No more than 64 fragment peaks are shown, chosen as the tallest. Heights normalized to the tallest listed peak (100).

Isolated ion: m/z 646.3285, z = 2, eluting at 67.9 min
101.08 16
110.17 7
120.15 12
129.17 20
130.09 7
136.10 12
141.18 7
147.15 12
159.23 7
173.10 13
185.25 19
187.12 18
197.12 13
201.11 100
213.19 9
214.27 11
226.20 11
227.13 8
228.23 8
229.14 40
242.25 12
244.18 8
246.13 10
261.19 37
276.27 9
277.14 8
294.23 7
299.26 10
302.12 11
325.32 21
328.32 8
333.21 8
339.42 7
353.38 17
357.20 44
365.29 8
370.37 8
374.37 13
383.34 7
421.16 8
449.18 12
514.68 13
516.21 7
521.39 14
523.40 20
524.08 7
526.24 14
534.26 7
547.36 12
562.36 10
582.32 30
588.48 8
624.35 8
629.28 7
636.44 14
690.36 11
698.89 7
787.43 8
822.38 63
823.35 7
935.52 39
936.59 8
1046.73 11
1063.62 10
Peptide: DIQLGEDFINK, 99%
Theoretical neutral mass: 1290.6456 Da; Intensity explained: 47%; Precursor neutral mass: 1290.642 Da; Stretches of unproven order: D1-I2
Annotated peaks: 147.15 -> y1, 261.19 -> y2, 374.37 -> y3, 521.39 -> y4, 636.44 -> y5, 383.34 -> y6 2+, 822.38 -> y7, 935.52 -> y8, 1063.62 -> y9, 229.14 -> b2, 357.20 -> b3, 129.17 -> y1-H2O, 244.18 -> y2-NH3, 201.11 -> a2, 120.15 -> immonium F, 823.35 -> y7 iso1, 936.59 -> y8 iso1

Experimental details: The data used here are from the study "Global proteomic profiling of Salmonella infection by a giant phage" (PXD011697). Sample details: organism: Salmonella enterica serovar Typhimurium; material: cells; medium: M9CA medium with glucose. Digestion enzyme: trypsin. The spectra were recorded on Orbitrap Fusion Lumos. Low-resolution MS/MS; allow 0.5 m/z on fragment masses.